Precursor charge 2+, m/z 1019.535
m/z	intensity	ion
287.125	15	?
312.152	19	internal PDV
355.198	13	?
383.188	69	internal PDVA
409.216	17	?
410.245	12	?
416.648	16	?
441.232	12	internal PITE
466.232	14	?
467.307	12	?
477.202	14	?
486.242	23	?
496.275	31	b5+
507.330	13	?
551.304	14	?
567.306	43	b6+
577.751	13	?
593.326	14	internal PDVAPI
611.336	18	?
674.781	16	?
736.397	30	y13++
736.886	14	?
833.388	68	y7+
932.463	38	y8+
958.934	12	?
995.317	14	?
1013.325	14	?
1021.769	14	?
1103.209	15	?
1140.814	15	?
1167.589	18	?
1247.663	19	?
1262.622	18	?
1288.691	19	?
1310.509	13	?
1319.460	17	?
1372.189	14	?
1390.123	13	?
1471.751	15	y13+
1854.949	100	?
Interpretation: ALPDVAPITEVVYSGFGFR
Assignment confidence: tentative

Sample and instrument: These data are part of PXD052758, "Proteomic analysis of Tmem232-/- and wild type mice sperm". Taxon: Mus musculus. Sperm lysed in 8 M urea with protease inhibitors, sonicated, BCA-quantified, trypsin-digested, TMT-labelled; UPLC coupled to timsTOF Pro; MaxQuant search against UniProt mouse. Sample details: material: sperm from caudal epididymis; time: 8 weeks old; multiplexed genotypes: Tmem232 knockout and wild type. Protease used: trypsin. The data come from timsTOF Pro. Charge deconvolution was applied to those fragments whose charge was readable.